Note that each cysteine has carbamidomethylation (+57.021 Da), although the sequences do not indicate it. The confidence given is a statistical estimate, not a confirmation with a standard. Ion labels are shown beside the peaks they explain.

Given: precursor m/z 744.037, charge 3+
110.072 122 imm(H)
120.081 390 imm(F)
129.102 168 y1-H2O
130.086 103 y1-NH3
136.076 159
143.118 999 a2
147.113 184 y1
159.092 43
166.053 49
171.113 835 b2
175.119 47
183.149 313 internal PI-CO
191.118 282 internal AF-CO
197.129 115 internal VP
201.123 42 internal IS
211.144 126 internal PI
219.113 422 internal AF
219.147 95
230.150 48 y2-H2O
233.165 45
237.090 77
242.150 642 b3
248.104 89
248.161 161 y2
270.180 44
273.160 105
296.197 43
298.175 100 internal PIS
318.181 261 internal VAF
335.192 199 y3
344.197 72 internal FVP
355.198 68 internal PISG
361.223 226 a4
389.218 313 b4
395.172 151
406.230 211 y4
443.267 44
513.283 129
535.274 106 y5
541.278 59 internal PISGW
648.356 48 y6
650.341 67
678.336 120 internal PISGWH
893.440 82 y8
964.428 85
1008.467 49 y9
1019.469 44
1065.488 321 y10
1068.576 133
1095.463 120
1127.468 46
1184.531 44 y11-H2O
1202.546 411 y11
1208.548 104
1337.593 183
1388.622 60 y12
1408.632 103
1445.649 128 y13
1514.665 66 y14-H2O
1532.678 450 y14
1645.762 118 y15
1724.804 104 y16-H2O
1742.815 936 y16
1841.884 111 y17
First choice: AVAFVPISGWHGDNMLEASTK
Confidence: confident, 99%
PTMs: none | Intensity explained: 83% | Specificity: one end was not made by the enzyme | Order taken from the database: A1-V2, N14-M15

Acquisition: Species in the dataset: Spodoptera frugiperda and Trichoplusia ni. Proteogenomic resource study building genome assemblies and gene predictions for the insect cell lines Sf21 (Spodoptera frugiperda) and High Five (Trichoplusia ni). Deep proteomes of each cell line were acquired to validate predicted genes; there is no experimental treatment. Conditions of this sample: strain: Sf21; material: cells; extract: tryptic peptides, high pH reversed-phase prefractionated; method: MaxQuant Andromeda peak list, HCD FTMS. The proteins underwent trypsin digestion. Peaks come from MaxQuant's processed lists, in which most multiply charged fragments are given as 1+.